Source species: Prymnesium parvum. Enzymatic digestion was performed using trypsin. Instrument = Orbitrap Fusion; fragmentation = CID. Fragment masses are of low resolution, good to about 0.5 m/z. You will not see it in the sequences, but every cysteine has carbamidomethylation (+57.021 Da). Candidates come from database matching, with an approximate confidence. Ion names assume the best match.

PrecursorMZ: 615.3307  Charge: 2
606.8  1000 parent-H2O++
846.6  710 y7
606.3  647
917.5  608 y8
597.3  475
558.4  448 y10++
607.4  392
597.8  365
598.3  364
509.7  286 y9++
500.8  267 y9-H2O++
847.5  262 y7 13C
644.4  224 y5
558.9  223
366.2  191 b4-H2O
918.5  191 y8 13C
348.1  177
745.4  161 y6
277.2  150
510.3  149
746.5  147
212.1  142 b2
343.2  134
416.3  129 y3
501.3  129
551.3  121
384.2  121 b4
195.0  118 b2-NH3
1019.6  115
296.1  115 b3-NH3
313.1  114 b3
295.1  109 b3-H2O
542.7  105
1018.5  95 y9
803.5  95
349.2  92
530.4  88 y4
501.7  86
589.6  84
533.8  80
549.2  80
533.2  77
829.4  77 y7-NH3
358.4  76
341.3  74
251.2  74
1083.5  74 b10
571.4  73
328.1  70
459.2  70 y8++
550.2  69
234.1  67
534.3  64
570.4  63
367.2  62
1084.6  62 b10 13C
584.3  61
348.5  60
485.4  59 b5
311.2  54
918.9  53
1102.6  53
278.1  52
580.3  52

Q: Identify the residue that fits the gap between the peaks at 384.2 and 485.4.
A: The match is threonine (T): gap 101.2, residue mass 101.0.

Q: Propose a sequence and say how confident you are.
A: NPTATTNNLRK, probability 99%